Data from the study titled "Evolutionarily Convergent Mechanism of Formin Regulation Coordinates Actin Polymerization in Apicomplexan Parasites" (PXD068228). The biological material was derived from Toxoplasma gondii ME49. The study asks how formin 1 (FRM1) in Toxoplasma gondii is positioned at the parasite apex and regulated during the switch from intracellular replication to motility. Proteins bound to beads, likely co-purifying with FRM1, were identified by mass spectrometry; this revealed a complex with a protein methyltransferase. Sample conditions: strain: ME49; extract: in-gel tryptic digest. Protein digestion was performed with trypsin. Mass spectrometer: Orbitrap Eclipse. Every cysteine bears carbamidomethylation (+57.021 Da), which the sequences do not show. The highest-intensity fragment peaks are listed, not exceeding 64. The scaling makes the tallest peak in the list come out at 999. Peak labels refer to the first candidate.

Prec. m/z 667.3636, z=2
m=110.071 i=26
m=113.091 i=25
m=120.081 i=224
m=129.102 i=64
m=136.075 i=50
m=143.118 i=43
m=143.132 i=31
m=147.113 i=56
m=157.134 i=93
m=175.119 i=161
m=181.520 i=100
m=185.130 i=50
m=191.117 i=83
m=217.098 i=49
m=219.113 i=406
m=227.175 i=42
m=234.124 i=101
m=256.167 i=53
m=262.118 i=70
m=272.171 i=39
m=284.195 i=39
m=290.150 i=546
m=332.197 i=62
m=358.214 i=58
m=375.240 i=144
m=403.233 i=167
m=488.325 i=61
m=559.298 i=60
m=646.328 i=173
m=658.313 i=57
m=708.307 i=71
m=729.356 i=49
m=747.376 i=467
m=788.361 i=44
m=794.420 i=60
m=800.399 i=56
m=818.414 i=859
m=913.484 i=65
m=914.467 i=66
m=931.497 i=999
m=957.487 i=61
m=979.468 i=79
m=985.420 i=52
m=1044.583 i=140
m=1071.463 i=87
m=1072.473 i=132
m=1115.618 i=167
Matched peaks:
175.119,y1
559.298,y4
646.328,y5
747.376,y6
818.414,y7
931.497,y8
1044.583,y9
1115.618,y10
219.113,b2
290.150,b3
403.233,b4
800.399,y7-H2O
913.484,y8-H2O
914.467,y8-NH3
191.117,a2
375.240,a4
157.134,internal-AI-CO
185.130,internal-AI
227.175,internal-IL
256.167,internal-AAI
120.081,imm F
Peptide: FAAILATSQQQR
Posterior probability: 0.99
Competing matches: n/a
Elemental formula: C58H96N18O18
Precursor mass error: -1.8 ppm
Matched intensity: 76%
Bond coverage: 8 of 11
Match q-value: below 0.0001
Precursor neutral mass: 1332.713 Da